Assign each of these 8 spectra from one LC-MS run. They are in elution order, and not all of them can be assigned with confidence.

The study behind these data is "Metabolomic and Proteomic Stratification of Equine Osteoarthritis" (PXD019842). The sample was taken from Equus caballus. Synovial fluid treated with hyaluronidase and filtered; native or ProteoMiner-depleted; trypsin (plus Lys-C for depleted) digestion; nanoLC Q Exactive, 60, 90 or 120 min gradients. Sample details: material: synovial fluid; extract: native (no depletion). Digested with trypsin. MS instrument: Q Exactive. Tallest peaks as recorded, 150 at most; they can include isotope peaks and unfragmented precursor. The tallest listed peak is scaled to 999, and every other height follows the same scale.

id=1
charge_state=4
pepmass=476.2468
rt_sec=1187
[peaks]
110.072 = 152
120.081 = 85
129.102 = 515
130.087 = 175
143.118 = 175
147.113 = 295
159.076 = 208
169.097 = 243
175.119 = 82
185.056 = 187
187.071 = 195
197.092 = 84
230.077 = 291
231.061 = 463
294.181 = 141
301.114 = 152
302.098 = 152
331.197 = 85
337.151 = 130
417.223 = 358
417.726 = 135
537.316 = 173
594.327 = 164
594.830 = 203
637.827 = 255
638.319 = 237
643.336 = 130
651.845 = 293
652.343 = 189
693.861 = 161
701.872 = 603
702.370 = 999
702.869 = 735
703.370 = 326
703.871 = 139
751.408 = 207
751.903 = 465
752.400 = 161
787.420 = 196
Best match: VNDAVTN[+0.9840]DRVQTTRPSK
ID confidence: about even
Lower-ranked matches: VNDAVTNDRVQ[+0.9840]TTRPSK (less likely)
Labelled peaks, assuming the first:
ion	m/z
y1-H2O	129.102
y1-NH3	130.087
y1	147.113
b2-NH3	197.092
int. NDA	301.114
y3	331.197
y10++	594.327
y10++ M+1	594.830
y11-NH3++	643.336
y11++	651.845
y11++ M+1	652.343
y12-NH3++	693.861
y12++	702.370
y12++ M+1	702.869
y12++ M+2	703.370
y12++ M+3	703.871
y13++	751.903
y13++ M+1	752.400
y14++	787.420

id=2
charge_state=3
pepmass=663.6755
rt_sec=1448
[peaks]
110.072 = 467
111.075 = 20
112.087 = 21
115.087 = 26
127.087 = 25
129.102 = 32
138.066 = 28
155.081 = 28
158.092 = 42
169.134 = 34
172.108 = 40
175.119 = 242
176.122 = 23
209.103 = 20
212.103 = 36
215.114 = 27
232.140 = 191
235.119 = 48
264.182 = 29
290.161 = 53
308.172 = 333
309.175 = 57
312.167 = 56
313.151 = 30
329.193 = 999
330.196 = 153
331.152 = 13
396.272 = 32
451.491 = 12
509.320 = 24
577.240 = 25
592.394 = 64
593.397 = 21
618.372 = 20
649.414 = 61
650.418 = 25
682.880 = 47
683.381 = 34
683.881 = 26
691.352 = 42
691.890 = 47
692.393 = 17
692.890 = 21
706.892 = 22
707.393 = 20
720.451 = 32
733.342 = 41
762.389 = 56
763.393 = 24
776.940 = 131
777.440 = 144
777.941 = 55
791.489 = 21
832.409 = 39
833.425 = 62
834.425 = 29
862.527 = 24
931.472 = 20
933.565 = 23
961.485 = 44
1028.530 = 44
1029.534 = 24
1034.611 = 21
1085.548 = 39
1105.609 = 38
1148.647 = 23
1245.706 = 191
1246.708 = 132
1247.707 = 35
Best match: VAHPNTAAAAGPVVRPC[+47.9847]PGR
ID confidence: highly likely
Stretches of unproven order: V1-H3, P4-A7, P16-C17
Labelled peaks:
ion	m/z
imm. H	110.072
imm. H M+1	111.075
imm. R-NH3	112.087
int. GP-CO	127.087
int. GP	155.081
y1-NH3	158.092
y1	175.119
y1 M+1	176.122
int. AH	209.103
int. PN	212.103
y2-NH3	215.114
y2	232.140
int. HP	235.119
b3-H2O	290.161
b3	308.172
b3 M+1	309.175
y3-NH3	312.167
int. PNT	313.151
y3	329.193
y3 M+1	330.196
y5	577.240
b7	691.352
b15++	706.892
b15++ M+1	707.393
y6	733.342
b8	762.389
b8 M+1	763.393
y7	832.409
b9	833.425
b9 M+1	834.425
y8	931.472
b11	961.485
y9	1028.530
y9 M+1	1029.534
y10	1085.548

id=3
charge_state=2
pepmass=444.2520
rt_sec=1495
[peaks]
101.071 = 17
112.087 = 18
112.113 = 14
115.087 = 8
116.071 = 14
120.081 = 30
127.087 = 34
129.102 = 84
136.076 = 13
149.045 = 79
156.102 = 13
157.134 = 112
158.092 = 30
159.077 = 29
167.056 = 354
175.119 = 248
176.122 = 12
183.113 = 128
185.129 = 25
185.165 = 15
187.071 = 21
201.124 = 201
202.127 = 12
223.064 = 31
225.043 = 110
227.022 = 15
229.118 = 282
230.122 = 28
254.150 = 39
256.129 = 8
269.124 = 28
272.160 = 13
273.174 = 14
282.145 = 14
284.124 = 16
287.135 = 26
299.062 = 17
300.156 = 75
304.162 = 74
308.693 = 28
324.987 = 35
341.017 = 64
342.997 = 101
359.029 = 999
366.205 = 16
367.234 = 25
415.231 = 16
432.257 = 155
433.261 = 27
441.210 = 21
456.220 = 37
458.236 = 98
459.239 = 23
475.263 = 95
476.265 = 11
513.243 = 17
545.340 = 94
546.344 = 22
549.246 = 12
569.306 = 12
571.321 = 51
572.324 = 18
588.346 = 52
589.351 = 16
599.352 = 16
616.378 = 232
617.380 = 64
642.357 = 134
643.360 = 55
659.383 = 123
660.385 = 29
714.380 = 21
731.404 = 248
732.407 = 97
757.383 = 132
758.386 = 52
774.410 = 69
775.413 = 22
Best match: LDALK[+43.0058]ER
ID confidence: highly likely
Stretches of unproven order: none
Labelled peaks:
ion	m/z
imm. R-NH3	112.087
y1-NH3	158.092
y1	175.119
y1 M+1	176.122
a2	201.124
a2 M+1	202.127
b2	229.118
b2 M+1	230.122
a3	272.160
b3-H2O	282.145
y2-NH3	287.135
b3	300.156
y2	304.162
y3-NH3	458.236
y3-NH3 M+1	459.239
y3	475.263
y3 M+1	476.265
y4-NH3	571.321
y4-NH3 M+1	572.324
y4	588.346
y4 M+1	589.351
y5-NH3	642.357
y5-NH3 M+1	643.360
y5	659.383
y5 M+1	660.385
y6-NH3	757.383
y6-NH3 M+1	758.386
y6	774.410
y6 M+1	775.413

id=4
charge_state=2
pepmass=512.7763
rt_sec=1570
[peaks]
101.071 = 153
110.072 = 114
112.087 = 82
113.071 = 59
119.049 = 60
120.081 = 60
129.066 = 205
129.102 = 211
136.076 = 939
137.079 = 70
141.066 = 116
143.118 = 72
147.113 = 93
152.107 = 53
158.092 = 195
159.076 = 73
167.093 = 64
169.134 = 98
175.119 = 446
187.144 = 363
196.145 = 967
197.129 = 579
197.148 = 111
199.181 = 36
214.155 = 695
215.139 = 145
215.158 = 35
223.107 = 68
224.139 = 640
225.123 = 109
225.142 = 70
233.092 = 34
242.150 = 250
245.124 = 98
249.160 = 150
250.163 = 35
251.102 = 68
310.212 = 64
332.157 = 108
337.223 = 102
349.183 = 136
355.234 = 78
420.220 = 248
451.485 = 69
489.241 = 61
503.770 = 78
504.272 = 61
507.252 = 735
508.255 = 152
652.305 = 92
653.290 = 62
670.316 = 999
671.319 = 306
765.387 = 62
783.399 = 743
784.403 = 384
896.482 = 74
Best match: QLIYSASSR
ID confidence: more likely than not
Labelled peaks:
ion	m/z
a1	101.071
imm. R-NH3	112.087
imm. Y	136.076
imm. Y M+1	137.079
int. SA-H2O	141.066
y1-NH3	158.092
int. SA	159.076
y1	175.119
a2	214.155
a2 M+1	215.158
int. YS-CO	223.107
b2-H2O	224.139
b2-NH3	225.123
b2-H2O M+1	225.142
int. YS-H2O	233.092
b2	242.150
y2-NH3	245.124
int. YS	251.102
y3-NH3	332.157
b3-H2O	337.223
y3	349.183
b3	355.234
y4	420.220
y5-H2O	489.241
prec-H2O++	503.770
prec-H2O++ M+1	504.272
y5	507.252
y5 M+1	508.255
y6-H2O	652.305
y6-NH3	653.290
y6	670.316
y6 M+1	671.319
y7-H2O	765.387
y7	783.399
y7 M+1	784.403
y8	896.482

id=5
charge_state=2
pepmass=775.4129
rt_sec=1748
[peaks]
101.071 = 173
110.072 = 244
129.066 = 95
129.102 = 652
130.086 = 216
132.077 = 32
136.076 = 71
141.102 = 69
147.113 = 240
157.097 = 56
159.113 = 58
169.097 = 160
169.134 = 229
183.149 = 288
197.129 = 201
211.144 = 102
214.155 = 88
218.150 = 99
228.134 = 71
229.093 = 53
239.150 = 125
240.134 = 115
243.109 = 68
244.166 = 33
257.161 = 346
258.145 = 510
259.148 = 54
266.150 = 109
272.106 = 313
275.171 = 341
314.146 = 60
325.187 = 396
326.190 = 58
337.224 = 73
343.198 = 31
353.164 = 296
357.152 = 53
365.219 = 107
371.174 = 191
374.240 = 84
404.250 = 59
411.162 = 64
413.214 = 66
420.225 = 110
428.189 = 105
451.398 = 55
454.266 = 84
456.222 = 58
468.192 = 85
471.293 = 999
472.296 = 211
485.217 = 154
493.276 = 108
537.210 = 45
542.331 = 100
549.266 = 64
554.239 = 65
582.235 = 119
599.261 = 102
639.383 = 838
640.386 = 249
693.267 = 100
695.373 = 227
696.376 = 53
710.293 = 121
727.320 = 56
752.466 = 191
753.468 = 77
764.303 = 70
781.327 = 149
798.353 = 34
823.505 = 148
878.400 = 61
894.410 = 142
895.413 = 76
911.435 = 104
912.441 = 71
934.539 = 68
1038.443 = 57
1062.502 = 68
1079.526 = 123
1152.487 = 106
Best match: C[+39.9949]KVNNQALPAPVQK
ID confidence: more likely than not
Labelled peaks:
ion	m/z
imm. Q	101.071
y1-H2O	129.102
y1-NH3	130.086
int. PA-CO	141.102
y1	147.113
int. PA	169.097
int. PV-CO	169.134
int. LP-CO	183.149
int. PV	197.129
int. LP	211.144
int. VQ	228.134
int. NN	229.093
int. NQ	243.109
y2-H2O	257.161
y2-NH3	258.145
y2-NH3 M+1	259.148
int. PAP	266.150
b2	272.106
y2	275.171
int. NQA	314.146
int. PVQ	325.187
int. PVQ M+1	326.190
b3-H2O	353.164
int. NNQ	357.152
int. PAPV	365.219
b3	371.174
y3	374.240
int. NNQA	428.189
y4-NH3	454.266
b8++	456.222
b4-NH3	468.192
y4	471.293
y4 M+1	472.296
b4	485.217
int. PAPVQ	493.276
y5	542.331
b5-NH3	582.235
b5	599.261
y6	639.383
y6 M+1	640.386
b6-NH3	710.293
b6	727.320
y7	752.466
y7 M+1	753.468
b7-NH3	781.327
b7	798.353
y8	823.505
b8-NH3	894.410
b8-NH3 M+1	895.413
b8	911.435
b8 M+1	912.441
y9-NH3	934.539
b10-NH3	1062.502
b10	1079.526

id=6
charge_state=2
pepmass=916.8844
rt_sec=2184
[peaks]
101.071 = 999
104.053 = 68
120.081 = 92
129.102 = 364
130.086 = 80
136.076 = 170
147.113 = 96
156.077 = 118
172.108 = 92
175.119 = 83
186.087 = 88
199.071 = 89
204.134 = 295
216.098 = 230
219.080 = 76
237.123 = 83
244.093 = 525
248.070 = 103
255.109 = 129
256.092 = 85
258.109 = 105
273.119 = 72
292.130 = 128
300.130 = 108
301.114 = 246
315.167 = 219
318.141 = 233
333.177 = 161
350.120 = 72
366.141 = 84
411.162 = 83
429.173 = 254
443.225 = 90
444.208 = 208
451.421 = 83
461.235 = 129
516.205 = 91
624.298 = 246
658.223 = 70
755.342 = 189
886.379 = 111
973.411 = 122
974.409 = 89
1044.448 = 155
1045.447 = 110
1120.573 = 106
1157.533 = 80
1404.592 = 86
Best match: [+57.0215]-ADGQSC[+57.0215]LASMMYQEGK
ID confidence: more likely than not
Labelled peaks:
ion	m/z
a1	101.071
imm. M	104.053
y1-H2O	129.102
y1-NH3	130.086
imm. Y	136.076
y1	147.113
int. GQ	186.087
y2	204.134
a2	216.098
int. SM	219.080
b2	244.093
int. SC[+57.0215]	248.070
int. QE	258.109
a3	273.119
int. YQ	292.130
b3	301.114
y3-H2O	315.167
y3	333.177
int. SMM	350.120
b4-H2O	411.162
b4	429.173
y4-H2O	443.225
y4-NH3	444.208
y4	461.235
b5	516.205
y5	624.298
b6-H2O	658.223
y6	755.342
y7	886.379
y8	973.411
y8 M+1	974.409
y9	1044.448
y9 M+1	1045.447
y10	1157.533
y12	1404.592

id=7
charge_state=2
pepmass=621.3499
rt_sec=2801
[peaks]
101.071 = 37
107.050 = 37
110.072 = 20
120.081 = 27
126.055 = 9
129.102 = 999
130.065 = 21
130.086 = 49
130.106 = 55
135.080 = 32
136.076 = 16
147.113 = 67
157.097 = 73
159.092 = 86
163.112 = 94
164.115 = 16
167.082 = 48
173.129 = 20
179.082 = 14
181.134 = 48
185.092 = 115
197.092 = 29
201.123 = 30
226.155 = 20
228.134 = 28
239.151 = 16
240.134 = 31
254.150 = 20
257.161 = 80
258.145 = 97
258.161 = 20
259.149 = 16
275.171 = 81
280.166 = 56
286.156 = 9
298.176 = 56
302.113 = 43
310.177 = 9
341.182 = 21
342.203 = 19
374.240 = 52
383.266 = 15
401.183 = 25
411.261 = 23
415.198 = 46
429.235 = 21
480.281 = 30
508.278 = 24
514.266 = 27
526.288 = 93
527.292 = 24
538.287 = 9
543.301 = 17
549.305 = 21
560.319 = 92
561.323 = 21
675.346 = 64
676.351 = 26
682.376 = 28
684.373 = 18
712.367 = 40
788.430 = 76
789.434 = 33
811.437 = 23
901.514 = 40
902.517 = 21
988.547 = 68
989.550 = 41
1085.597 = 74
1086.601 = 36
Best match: [+57.0215]-VPSILDWVQK
ID confidence: highly likely
Stretches of unproven order: none
Labelled peaks:
ion	m/z
imm. Q	101.071
a1	129.102
y1-NH3	130.086
a1 M+1	130.106
y1	147.113
b1	157.097
imm. W	159.092
int. PS-H2O	167.082
int. SI-CO	173.129
int. PS	185.092
int. SI	201.123
a2	226.155
int. VQ	228.134
b2	254.150
y2-H2O	257.161
y2-NH3	258.145
int. WV-CO	258.161
y2-NH3 M+1	259.149
y2	275.171
int. PSI-H2O	280.166
int. WV	286.156
int. PSI	298.176
int. DW	302.113
b3	341.182
int. ILD	342.203
y3	374.240
int. DWV	401.183
int. PSIL	411.261
int. LDW	415.198
int. SILD	429.235
int. LDWV	514.266
int. PSILD	526.288
int. PSILD M+1	527.292
y9++	543.301
y4	560.319
y4 M+1	561.323
y5	675.346
y5 M+1	676.351
b6	682.376
int. PSILDW	712.367
y6	788.430
y6 M+1	789.434
y7	901.514
y7 M+1	902.517
y8	988.547
y8 M+1	989.550
y9	1085.597
y9 M+1	1086.601

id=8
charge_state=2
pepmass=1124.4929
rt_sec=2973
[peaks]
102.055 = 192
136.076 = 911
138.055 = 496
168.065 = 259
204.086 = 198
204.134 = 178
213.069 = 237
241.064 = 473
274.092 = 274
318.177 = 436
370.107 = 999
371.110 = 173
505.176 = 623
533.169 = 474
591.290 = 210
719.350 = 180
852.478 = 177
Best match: C[+39.9949]PEYYQLDGSSFVQC[+57.0215]INGK
ID confidence: about even
Labelled peaks:
ion	m/z
imm. E	102.055
imm. Y	136.076
y2	204.134
a2	213.069
b2	241.064
y3	318.177
b3	370.107
b3 M+1	371.110
a4	505.176
b4	533.169
y5	591.290
y6	719.350